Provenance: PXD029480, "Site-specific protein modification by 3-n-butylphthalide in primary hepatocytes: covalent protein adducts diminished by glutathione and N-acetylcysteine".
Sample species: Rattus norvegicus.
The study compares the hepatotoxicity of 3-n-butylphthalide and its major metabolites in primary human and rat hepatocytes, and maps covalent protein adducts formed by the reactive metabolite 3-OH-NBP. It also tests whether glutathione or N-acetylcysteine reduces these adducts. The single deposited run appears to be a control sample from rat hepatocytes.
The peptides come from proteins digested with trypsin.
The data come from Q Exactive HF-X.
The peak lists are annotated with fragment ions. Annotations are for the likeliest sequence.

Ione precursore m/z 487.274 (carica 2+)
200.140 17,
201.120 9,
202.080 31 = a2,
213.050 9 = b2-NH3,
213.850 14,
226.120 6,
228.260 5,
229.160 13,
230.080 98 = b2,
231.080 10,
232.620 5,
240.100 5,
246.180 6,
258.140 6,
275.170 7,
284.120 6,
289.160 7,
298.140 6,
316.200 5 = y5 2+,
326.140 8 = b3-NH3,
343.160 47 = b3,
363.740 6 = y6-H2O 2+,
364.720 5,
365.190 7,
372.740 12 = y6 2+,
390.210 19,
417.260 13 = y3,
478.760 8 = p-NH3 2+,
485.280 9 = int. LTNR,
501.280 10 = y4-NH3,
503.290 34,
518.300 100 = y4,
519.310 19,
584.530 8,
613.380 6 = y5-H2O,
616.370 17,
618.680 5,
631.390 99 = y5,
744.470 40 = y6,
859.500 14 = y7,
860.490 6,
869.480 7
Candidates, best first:
  NDLLTNRK	99%
Share of listed intensity explained: 68%
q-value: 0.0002
Measured neutral mass: 972.533 Da
Order not fixed by the main ion series: N6-K8